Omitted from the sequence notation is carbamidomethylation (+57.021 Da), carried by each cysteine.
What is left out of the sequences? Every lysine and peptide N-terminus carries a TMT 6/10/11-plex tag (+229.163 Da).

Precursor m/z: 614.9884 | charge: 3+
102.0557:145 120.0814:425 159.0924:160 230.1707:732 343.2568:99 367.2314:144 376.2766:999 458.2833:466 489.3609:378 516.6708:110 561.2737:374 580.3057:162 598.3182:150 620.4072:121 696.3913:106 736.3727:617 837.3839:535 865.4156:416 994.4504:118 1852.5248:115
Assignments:
376.28 → y(1)
489.36 → y(2)
620.41 → y(3)
343.26 → b(1)
458.28 → b(2)
736.37 → b(4)
865.42 → b(5)
994.45 → b(6)
102.06 → imm E
230.17 → intact tag
Proposed peptide: LDYDEEASAMLK - 0.99
Mods: only the fixed ones
Precursor error: -2.9 ppm
Cleavages seen: 8 of 11
Order not fixed by the main ion series: Y3-D4, A7-A9

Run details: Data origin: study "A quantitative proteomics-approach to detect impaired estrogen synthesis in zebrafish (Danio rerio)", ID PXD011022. The sample originates from Danio rerio. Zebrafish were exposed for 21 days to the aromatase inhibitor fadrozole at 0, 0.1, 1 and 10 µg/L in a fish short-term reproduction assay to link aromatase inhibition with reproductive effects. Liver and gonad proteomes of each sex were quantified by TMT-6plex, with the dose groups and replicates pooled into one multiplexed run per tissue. Sample conditions: material: testis; time: 21 days exposure. The proteins were cleaved with trypsin. Measured on Q Exactive.